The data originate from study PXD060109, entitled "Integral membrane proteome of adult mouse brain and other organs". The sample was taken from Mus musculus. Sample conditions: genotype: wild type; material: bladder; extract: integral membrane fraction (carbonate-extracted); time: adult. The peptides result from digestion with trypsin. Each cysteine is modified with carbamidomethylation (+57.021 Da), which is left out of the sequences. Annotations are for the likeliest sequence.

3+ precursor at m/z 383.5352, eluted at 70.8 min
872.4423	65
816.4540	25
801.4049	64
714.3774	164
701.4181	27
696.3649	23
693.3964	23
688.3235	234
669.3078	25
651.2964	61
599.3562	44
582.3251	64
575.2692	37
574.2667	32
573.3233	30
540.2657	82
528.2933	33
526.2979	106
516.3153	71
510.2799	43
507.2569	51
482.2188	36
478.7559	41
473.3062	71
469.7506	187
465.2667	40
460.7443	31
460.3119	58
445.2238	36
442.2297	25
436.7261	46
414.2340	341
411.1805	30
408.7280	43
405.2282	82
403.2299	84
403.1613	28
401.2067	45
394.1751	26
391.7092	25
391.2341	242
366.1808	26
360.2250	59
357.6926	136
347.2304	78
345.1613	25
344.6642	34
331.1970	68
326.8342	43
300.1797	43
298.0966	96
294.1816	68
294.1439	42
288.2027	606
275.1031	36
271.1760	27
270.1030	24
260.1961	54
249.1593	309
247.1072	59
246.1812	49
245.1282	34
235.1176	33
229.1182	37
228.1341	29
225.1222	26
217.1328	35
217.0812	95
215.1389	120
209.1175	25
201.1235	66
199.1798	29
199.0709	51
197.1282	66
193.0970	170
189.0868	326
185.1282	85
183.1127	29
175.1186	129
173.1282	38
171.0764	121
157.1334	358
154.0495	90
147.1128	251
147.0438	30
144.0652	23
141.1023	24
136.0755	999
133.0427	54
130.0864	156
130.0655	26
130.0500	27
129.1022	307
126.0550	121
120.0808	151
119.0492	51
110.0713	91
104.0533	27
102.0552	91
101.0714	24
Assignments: imm(H) at 110.0713 | imm(F) at 120.0808 | y(1)-H2O at 129.1022 | y(1)-NH3 at 130.0864 | imm(C(cam)) at 133.0427 | imm(Y) at 136.0755 | y(1) at 147.1128 | a(2) at 249.1593 | y(2) at 294.1816 | y(5)++ at 344.6642 | int(AIC) at 345.1613 | y(3) at 391.2341 | y(6)++ at 401.2067 | int(ICH) at 411.1805 | y(7)++ at 436.7261 | int(AICH) at 482.2188 | y(4)-H2O at 510.2799 | y(4) at 528.2933 | y(5) at 688.3235 | y(6) at 801.4049 | y(7) at 872.4423
Assignment: YIAICHPFK
Confidence: 95%
Molecular formula: C55H81N13O12S
Monoisotopic mass: 1147.5848 Da
Precursor mass error: -0.9 ppm
Intensity explained: 36%
Observed mass: 1147.584 Da
Order not shown by the fragments: Y1-I2